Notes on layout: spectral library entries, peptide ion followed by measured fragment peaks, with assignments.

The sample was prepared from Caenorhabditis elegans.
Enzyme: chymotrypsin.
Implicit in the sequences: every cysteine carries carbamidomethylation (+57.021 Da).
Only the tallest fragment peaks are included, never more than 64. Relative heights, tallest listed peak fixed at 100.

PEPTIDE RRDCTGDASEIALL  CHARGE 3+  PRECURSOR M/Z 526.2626
132.101 6 y1
157.133 2 int. IA-CO
183.149 1
185.128 2 int. IA
201.123 1
237.087 1
237.135 1
245.186 6 y2
263.139 3
395.194 1
428.237 2 b3
628.377 2
630.792 7
697.400 1
759.362 2
763.362 1
788.411 1
844.337 2 b7-NH3
861.363 28 b7
932.401 2 b8
991.438 2 a9
1001.423 5 b9-H2O
1019.433 8 b9
1102.470 1
1118.468 2
1120.480 18 a10
1130.464 6 b10-H2O
1131.448 3 b10-NH3
1148.475 100 b10
1233.565 11 a11
1243.552 2 b11-H2O
1261.562 33 b11
1288.603 2
1304.601 10 a12
1314.590 2 b12-H2O
1332.596 37 b12
1417.684 3 a13
1445.680 2 b13
Estimated probability: 99%